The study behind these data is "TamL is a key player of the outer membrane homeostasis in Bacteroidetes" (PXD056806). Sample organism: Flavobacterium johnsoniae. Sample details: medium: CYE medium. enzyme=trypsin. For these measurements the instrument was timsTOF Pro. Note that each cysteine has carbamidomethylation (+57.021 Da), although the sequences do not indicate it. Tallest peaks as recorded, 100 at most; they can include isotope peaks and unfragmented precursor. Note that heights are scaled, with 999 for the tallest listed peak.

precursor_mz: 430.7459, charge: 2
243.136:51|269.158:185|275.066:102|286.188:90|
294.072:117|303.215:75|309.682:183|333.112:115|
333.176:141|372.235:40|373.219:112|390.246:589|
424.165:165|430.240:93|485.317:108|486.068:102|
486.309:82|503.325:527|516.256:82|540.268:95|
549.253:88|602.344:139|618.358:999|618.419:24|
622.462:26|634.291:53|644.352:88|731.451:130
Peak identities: 303.215: y2; 390.246: y3; 503.325: y4; 618.358: y5; 309.682: y5(2+); 731.451: y6; 243.136: b2; 286.188: y2-17; 372.235: y3-18; 373.219: y3-17; 485.317: y4-18; 486.309: y4-17; 540.268: b5-18
Peptide call: EIDLSKR
Posterior probability: 98%
Alternative assignments: none
Modified residues: none
Share of listed intensity explained: 67%
Bond coverage: 5 of 6
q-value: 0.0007
Taxon: Flavobacterium johnsoniae
Measured neutral mass: 859.477 Da
Order taken from the database: K6-R7